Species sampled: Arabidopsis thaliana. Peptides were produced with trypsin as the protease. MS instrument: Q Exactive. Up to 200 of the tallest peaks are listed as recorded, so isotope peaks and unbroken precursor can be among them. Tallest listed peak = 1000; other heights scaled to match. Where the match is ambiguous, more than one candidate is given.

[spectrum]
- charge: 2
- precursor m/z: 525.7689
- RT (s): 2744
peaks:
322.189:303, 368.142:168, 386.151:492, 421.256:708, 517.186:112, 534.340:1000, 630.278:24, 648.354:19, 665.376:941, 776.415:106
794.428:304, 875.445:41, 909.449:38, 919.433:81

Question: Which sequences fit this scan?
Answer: [Formyl]-LDEMIVFR
Probability correct: 90%
Alternative assignments: n/a

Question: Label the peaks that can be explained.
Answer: 322.189 (y2), 421.256 (y3), 534.340 (y4), 665.376 (y5), 794.428 (y6), 909.449 (y7), 386.151 (b3), 517.186 (b4), 630.278 (b5), 648.354 (y5-17), 776.415 (y6-18), 368.142 (b3-18)

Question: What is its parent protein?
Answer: Chaperone protein ClpC1, chloroplastic (CLPC1, Q9FI56), residues 808 to 815; it is shared, with other genes numbering 5.